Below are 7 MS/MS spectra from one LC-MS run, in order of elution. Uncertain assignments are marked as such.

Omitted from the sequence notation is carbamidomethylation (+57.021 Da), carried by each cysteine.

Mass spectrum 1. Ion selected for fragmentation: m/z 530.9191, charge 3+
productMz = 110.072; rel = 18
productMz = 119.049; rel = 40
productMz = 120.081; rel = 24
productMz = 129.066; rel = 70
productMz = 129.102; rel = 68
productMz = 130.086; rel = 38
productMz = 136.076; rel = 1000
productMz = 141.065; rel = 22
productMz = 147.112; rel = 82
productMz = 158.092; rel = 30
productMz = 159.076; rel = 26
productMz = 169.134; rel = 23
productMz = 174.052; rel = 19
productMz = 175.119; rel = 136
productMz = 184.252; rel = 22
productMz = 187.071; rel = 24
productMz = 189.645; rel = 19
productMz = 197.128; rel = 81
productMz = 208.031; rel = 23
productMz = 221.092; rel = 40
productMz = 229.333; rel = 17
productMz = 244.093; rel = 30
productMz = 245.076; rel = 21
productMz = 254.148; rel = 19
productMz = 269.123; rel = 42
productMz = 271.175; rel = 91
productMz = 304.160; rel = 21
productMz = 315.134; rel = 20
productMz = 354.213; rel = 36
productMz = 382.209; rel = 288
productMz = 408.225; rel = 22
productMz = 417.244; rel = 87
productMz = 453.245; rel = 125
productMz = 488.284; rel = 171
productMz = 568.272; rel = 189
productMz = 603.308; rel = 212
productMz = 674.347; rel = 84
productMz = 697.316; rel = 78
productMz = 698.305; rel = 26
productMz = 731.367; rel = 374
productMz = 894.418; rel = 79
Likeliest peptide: [+26.0157]-IGGQADEYGADALER
Posterior probability: 90%
Order not fixed by the main ion series: I1-G2
Peak identities:
129.066: internal GA
136.076: imm(Y)
158.092: y1-NH3
159.076: internal AD-CO
169.134: a2
175.119: y1
187.071: internal AD
197.128: b2
221.092: internal YG
244.093: internal GAD
245.076: internal DE
254.148: b3
304.160: y2
354.213: a4
382.209: b4
417.244: y3
453.245: b5
488.284: y4
568.272: b6
603.308: y5
674.347: y6
697.316: b7
731.367: y7
894.418: y8

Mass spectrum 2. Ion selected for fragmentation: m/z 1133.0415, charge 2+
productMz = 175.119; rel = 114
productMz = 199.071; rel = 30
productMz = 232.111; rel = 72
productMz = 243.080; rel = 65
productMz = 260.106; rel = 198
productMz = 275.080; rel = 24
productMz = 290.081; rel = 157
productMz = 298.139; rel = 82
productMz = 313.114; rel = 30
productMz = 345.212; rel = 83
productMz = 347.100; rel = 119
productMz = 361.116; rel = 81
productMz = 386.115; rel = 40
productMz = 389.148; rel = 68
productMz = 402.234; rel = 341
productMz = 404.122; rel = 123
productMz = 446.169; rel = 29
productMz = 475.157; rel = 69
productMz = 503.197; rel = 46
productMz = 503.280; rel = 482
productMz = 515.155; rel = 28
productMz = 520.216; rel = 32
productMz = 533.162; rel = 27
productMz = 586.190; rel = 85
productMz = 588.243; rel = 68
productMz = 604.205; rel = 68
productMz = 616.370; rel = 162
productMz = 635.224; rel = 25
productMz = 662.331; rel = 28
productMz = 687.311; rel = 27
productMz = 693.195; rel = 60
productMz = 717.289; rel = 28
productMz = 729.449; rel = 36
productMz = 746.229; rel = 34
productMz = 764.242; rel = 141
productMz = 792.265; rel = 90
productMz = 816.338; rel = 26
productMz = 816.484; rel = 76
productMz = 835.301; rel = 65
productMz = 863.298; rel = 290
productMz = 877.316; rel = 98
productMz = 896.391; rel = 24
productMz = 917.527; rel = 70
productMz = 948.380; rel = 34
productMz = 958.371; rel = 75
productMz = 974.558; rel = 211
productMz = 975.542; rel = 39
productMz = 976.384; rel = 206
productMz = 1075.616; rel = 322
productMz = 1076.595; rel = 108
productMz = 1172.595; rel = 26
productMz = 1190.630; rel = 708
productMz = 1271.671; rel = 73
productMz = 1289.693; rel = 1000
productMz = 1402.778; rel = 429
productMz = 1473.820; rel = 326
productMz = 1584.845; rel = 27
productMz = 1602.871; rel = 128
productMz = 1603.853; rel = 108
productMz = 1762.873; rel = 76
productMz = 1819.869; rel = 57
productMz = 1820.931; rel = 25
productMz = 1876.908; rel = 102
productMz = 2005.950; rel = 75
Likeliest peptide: VCEGGCEAIVDTGTSLITGPTK
Posterior probability: 99%
Source protein: Cathepsin D (CTSD, A0A674HIU5)
Taxon: Taeniopygia guttata
Order not fixed by the main ion series: V1-C2, P20-K22
Peak identities:
232.111: a2
260.106: b2
275.080: internal GGC
290.081: internal CE
345.212: y3
347.100: internal CEG
361.116: internal CEA
389.148: b3
402.234: y4
404.122: internal CEGG
446.169: b4
503.197: b5
503.280: y5
616.370: y6
729.449: y7
792.265: b7
816.484: y8
835.301: a8
863.298: b8
917.527: y9
958.371: b9-H2O
974.558: y10
976.384: b9
1075.616: y11
1172.595: y12-H2O
1190.630: y12
1271.671: y13-H2O
1289.693: y13
1402.778: y14
1473.820: y15
1584.845: y16-H2O
1602.871: y16
1762.873: y17
1876.908: y19
2005.950: y20

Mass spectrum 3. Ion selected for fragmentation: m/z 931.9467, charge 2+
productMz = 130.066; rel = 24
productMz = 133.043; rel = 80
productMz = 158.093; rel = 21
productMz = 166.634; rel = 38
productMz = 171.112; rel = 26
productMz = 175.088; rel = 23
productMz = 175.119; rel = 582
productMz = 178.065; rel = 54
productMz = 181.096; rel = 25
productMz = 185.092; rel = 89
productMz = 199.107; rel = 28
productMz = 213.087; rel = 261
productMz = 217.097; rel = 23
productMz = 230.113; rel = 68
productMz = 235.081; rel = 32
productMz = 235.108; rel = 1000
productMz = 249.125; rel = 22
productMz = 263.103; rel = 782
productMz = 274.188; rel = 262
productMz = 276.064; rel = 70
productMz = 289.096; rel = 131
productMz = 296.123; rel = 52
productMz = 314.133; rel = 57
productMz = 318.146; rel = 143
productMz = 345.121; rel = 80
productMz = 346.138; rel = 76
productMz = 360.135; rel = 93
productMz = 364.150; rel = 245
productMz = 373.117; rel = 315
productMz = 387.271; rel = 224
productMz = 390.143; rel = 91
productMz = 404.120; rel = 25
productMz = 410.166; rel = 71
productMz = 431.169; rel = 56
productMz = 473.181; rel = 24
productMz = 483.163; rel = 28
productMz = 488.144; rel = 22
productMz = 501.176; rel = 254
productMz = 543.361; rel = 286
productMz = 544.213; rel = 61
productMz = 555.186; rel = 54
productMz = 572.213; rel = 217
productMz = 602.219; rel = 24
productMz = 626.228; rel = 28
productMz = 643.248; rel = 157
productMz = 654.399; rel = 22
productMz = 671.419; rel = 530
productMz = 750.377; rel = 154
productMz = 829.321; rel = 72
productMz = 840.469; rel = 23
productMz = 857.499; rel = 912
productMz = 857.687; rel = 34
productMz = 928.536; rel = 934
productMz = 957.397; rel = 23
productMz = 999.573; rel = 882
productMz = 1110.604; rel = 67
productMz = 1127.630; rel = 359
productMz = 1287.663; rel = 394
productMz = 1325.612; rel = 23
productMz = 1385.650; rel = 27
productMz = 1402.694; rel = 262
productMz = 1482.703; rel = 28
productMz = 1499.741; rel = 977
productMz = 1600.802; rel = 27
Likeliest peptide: DFTPDCQAAWQK[+27.9949]LVR
Posterior probability: 90%
Order not fixed by the main ion series: D1-F2
Peak identities:
133.043: imm(C(cam))
158.093: y1-NH3
171.112: internal TP-CO
175.119: y1
181.096: internal TP-H2O
185.092: internal PD-CO
199.107: internal TP
213.087: internal PD
235.108: a2
249.125: internal FT
263.103: b2
274.188: y2
276.064: internal DC
289.096: internal CQ
296.123: internal TPD-H2O
314.133: internal TPD
346.138: b3-H2O
360.135: internal CQA
364.150: b3
373.117: internal PDC
387.271: y3
431.169: internal CQAA
501.176: internal PDCQ
543.361: y4
572.213: internal PDCQA
643.248: internal PDCQAA
654.399: y5-NH3
671.419: y5
750.377: y12 2+
840.469: y6-NH3
857.499: y6
928.536: y7
999.573: y8
1110.604: y9-NH3
1127.630: y9
1287.663: y10
1402.694: y11
1482.703: y12-NH3
1499.741: y12
1600.802: y13

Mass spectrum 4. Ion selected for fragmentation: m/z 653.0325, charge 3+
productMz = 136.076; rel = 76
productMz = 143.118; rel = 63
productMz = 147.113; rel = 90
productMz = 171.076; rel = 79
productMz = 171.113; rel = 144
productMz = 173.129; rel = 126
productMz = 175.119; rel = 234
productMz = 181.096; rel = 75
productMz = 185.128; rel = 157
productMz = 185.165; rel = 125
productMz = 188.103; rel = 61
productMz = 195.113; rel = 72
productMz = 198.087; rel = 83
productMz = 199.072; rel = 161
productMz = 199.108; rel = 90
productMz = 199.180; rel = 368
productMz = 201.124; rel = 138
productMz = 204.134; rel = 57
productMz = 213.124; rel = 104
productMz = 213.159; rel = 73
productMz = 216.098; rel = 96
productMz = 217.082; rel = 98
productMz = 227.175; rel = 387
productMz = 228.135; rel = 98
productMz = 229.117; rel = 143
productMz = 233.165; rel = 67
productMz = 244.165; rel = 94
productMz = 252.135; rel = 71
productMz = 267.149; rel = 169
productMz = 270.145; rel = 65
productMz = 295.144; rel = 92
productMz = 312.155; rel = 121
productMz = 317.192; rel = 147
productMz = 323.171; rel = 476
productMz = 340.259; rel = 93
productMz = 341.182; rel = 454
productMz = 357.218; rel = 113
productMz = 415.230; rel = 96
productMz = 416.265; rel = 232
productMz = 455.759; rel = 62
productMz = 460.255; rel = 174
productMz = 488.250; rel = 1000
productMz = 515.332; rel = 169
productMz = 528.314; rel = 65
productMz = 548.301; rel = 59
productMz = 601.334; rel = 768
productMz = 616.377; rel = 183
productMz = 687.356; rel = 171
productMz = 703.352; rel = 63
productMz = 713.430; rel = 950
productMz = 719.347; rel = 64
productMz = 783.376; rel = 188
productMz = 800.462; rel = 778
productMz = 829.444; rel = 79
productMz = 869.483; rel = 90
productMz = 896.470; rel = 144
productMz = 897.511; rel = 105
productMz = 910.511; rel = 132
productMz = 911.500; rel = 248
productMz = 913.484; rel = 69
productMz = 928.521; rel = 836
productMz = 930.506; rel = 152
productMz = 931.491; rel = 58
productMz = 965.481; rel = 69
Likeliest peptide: [+26.0157]-VSQFLLDTVQSPTVVAAR
Posterior probability: 90%
Source protein: Apovitellenin-1 (LOC100227541, H0ZT64)
Taxon: Taeniopygia guttata
Order not fixed by the main ion series: V1-S2, L6-D7, T8-V9
Peak identities:
143.118: internal VA-CO
171.113: internal VA
173.129: internal TV-CO
175.119: y1
181.096: internal PT-H2O
185.128: a2
188.103: internal SQ-CO
195.113: b2-H2O
198.087: internal SQ-H2O
199.072: internal DT-H2O
199.108: internal PT
199.180: internal LL-CO
201.124: internal TV
213.124: b2
216.098: internal SQ
217.082: internal DT
227.175: internal LL
228.135: internal VQ
229.117: internal LD
317.192: y3
323.171: b3-H2O
341.182: b3
357.218: y7 2+
416.265: y4
455.759: y9-H2O 2+
460.255: a4
488.250: b4
515.332: y5
601.334: b5
616.377: y6
713.430: y7
800.462: y8
829.444: b7
910.511: y9-H2O
911.500: y9-NH3
928.521: y9

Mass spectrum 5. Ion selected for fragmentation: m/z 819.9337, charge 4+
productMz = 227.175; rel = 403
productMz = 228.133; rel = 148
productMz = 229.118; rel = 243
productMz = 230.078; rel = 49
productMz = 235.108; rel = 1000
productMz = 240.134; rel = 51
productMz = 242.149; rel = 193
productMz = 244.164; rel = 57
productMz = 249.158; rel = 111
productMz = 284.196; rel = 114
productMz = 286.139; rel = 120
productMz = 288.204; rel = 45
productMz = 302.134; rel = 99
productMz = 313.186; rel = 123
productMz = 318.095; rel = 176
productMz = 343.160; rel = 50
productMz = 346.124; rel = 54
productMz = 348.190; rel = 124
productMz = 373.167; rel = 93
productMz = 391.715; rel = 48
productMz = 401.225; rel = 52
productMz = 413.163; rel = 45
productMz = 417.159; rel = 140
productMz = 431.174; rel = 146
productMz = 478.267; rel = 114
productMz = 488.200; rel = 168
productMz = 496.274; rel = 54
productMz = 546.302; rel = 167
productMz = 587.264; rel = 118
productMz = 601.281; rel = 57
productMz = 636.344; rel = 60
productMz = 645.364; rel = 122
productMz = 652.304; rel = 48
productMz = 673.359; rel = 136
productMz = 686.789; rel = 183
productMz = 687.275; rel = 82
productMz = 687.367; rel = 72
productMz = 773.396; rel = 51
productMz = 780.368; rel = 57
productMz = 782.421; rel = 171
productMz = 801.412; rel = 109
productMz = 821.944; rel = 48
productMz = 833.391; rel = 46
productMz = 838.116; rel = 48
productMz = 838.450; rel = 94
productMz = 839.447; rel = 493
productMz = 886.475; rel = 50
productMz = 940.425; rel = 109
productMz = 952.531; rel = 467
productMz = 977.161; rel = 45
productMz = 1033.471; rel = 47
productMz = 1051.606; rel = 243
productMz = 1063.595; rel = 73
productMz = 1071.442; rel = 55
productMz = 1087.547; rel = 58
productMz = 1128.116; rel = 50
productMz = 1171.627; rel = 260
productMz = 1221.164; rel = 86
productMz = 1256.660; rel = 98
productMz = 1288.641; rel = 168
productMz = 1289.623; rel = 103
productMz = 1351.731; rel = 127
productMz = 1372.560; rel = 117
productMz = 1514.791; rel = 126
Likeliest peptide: AYLDSDVAVSEELIQKYSNVVLGHVNGTVR as its M+1 isotope
Posterior probability: 99%
Source protein: Reticulon (RTN4, H0Z9R5)
Taxon: Taeniopygia guttata
Order not fixed by the main ion series: A1-Y2, D4-V7, E12-Q15, S18-V20, N26-R30
Peak identities:
227.175: internal LI
229.118: internal LD
235.108: b2
242.149: internal IQ
286.139: internal DVA
302.134: internal SDV
313.186: internal NVV
346.124: internal SEE
348.190: b3
391.715: y7 2+
417.159: internal DSDV
431.174: internal LDSD
546.302: y5
645.364: y6
782.421: y7
821.944: y15 2+
838.116: y23 3+
838.450: y23 3+ 13C
839.447: y8
952.531: y9
1051.606: y10
1063.595: y19 2+
1128.116: y20 2+
1171.627: y21 2+
1221.164: y22 2+
1256.660: y23 2+
1351.731: y13
1514.791: y14

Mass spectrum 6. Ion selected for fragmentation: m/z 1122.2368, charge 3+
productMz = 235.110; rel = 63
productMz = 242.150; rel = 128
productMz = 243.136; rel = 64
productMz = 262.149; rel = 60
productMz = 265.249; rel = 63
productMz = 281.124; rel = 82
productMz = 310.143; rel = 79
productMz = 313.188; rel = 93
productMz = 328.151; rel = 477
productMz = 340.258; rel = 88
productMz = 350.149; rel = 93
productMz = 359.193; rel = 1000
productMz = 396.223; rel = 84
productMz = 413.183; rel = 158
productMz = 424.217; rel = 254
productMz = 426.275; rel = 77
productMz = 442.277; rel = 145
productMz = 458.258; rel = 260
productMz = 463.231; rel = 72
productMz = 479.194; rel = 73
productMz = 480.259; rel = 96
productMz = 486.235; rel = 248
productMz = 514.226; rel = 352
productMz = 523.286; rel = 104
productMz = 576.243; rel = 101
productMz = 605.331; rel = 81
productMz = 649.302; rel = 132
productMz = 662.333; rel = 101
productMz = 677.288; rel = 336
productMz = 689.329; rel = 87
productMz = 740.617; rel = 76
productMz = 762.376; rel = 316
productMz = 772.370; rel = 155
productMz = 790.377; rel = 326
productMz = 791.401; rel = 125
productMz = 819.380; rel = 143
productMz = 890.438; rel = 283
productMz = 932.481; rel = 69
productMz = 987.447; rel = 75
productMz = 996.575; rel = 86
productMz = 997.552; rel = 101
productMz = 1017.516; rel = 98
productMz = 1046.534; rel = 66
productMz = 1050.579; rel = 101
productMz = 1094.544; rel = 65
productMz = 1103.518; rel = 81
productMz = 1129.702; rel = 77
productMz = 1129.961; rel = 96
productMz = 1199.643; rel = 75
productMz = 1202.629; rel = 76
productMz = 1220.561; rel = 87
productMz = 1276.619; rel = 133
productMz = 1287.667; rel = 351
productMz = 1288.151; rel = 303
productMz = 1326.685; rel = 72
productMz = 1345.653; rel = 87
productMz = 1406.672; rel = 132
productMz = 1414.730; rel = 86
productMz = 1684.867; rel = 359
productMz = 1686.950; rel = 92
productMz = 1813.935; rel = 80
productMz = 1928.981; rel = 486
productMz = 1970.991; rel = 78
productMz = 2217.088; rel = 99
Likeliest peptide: TPEWYIPDEIGIHGAPLVVDGAELWFVPDK as its M+1 isotope
Posterior probability: 90%
Source protein: Lymphocyte antigen 75 (LY75, A0A674HB33)
Taxon: Taeniopygia guttata
Order not fixed by the main ion series: T1-E3, P7-A15, P16-V19, D20-L24, P28-K30
Peak identities:
243.136: internal EI
310.143: b3-H2O
328.151: b3
350.149: internal WY
359.193: y3
413.183: internal PEW
458.258: y4
463.231: internal WYI
479.194: internal EWY
486.235: a4
514.226: b4
576.243: internal PEWY
605.331: y5
649.302: a5
677.288: b5
689.329: internal PEWYI
762.376: a6
772.370: b6-H2O
790.377: b6
791.401: y6
1276.619: y11
1287.667: y24 2+
1684.867: y15
1970.991: b18-H2O

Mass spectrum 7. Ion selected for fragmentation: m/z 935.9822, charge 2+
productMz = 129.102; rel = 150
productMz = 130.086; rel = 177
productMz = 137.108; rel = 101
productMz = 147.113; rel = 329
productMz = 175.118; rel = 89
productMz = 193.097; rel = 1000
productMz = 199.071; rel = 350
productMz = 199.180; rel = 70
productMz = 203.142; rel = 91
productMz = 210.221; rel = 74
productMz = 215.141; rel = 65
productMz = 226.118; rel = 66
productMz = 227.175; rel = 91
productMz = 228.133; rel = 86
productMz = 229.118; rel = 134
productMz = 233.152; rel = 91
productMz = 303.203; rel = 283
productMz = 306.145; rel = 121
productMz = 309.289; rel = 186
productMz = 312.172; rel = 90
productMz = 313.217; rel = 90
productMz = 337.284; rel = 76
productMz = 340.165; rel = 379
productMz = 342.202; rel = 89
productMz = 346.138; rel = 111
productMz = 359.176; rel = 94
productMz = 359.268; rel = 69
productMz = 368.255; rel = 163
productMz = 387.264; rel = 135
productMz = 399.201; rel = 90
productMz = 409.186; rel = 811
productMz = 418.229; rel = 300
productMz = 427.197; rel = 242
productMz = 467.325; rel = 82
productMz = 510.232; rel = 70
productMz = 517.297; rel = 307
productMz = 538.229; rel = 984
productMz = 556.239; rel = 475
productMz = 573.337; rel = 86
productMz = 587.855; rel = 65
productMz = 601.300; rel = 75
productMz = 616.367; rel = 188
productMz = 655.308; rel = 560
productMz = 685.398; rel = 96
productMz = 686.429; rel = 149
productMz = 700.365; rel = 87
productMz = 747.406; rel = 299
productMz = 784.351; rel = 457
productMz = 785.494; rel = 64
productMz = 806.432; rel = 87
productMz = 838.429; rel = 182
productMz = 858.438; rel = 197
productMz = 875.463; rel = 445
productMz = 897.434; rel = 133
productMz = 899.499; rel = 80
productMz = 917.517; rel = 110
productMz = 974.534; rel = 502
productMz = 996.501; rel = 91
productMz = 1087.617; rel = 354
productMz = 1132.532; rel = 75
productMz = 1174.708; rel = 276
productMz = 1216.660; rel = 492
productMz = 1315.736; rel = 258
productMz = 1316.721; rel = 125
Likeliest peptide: no reliable match

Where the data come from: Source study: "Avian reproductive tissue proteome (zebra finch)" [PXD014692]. Derived from Taeniopygia guttata. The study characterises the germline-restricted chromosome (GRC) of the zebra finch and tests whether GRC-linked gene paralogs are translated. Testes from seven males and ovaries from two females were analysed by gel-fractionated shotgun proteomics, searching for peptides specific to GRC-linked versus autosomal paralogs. Gonads dounced in RIPA buffer, 150 µg protein run on NuPAGE gel, 4 molecular-weight fractions per sample, in-gel trypsin digestion, StageTip desalting; EASY-nLC 1200 C18 215-min gradient, Q Exactive HF Top20 DDA, MaxQuant LFQ. Sample conditions: run type: fraction series; extract: RIPA buffer protein extract, SDS-PAGE in-gel tryptic digest. The peptides come from proteins digested with trypsin. MS/MS fragmentation: HCD.